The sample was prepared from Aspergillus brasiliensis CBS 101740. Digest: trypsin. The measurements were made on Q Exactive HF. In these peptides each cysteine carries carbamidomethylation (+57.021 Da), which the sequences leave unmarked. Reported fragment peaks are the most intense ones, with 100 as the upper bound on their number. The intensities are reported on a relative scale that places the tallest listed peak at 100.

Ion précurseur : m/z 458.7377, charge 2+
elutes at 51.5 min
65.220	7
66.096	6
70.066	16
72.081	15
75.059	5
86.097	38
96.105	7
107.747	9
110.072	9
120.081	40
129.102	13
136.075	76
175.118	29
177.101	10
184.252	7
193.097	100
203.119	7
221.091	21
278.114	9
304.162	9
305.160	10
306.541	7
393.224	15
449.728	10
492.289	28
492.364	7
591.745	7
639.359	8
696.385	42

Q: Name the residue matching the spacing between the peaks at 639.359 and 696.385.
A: Between the peaks lies a gap of 57.026, matching glycine (G), for which the residue mass is 57.021.

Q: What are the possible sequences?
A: GYGFVAFR
Chance of being right: 99%

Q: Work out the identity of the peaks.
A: 193.10 a2 | 136.08 imm(Y) | 696.39 y6 | 120.08 imm(F) | 175.12 y1 | 492.29 y4 | 221.09 b2 | 72.08 imm(V) | 393.22 y3 | 449.73 prec-H2O++ | 305.16 y2-NH3 | 278.11 b3 | 304.16 internal GFV | 639.36 y5

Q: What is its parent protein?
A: RRM domain-containing protein (ASPBRDRAFT_28942, A0A1L9UPT0), residues 226 to 233.

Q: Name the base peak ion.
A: m/z 193.097 is labelled a2, which refers to the first 2 residues (GY), charge 1+, minus CO.

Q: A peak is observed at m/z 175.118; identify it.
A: At m/z 175.118 the ion is y1, which denotes the last residue (R), charge 1+.